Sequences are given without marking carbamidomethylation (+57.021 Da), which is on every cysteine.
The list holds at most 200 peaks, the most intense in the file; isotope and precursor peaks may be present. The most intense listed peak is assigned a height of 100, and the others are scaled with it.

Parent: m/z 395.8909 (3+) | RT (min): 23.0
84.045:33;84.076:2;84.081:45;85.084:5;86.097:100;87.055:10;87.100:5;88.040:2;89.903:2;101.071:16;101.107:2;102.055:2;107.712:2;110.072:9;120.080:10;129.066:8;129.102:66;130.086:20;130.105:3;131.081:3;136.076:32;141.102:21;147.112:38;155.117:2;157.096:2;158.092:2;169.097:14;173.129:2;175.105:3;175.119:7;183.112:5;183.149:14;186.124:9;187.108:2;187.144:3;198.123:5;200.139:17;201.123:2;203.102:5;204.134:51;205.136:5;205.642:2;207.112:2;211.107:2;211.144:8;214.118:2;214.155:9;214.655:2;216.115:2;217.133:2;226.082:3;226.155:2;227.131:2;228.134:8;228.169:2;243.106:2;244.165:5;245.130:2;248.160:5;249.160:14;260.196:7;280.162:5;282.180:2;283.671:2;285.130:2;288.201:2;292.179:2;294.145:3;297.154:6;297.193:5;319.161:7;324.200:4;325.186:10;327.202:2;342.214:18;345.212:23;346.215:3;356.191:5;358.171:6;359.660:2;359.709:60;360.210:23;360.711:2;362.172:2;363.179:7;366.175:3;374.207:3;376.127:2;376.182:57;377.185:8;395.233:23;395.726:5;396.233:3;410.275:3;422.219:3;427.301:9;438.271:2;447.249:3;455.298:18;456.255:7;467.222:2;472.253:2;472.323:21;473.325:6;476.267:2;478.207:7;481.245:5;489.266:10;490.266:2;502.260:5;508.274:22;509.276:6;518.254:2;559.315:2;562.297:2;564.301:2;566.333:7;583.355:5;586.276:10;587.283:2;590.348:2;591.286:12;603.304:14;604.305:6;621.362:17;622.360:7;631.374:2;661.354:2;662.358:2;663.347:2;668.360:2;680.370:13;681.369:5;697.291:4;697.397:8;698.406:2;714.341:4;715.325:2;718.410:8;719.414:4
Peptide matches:
  KVNIQNIGDGK (99%)
Modifications: none
Monoisotopic mass: 1184.6513 Da
Matched intensity: 53%
Bonds covered: 9 of 10
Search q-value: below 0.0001
Precursor neutral mass: 1184.651 Da
Fragment matches: 147.112 y1 +K; 204.134 y2 +G; 319.161 y3 +D; 376.182 y4 +G; 489.266 y5 +I; 603.304 y6 +N; 228.169 b2 +KV; 342.214 b3 +N; 455.298 b4 +I; 583.355 b5 +Q; 292.179 b5(2+); 697.397 b6 +N; 129.102 y1-H2O; 130.086 y1-NH3; 186.124 y2-H2O; 187.108 y2-NH3; 358.171 y4-H2O; 586.276 y6-NH3; 714.341 y7-NH3; 211.144 b2-NH3; 324.200 b3-H2O; 325.186 b3-NH3; 438.271 b4-NH3; 566.333 b5-NH3; 283.671 b5-NH3(2+); 680.370 b6-NH3; 101.107 a1; 427.301 a4; 327.202 int VNI; 356.191 int NIQ; 84.045 imm(Q-NH3); 84.081 imm(K-NH3); 86.097 imm(L/I); 87.055 imm(N); 88.040 imm(D); 101.071 imm(Q); 85.084 imm(K-NH3) iso1; 87.100 imm(L/I) iso1; 130.105 y1-H2O iso1; 205.136 y2 iso1; 377.185 y4 iso1; 490.266 y5 iso1; 587.283 y6-NH3 iso1; 604.305 y6 iso1; 681.369 b6-NH3 iso1; 698.406 b6 iso1

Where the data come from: Source organism: Nasonia vitripennis. Protease for the digest: trypsin. Note that the instrument was Q Exactive HF.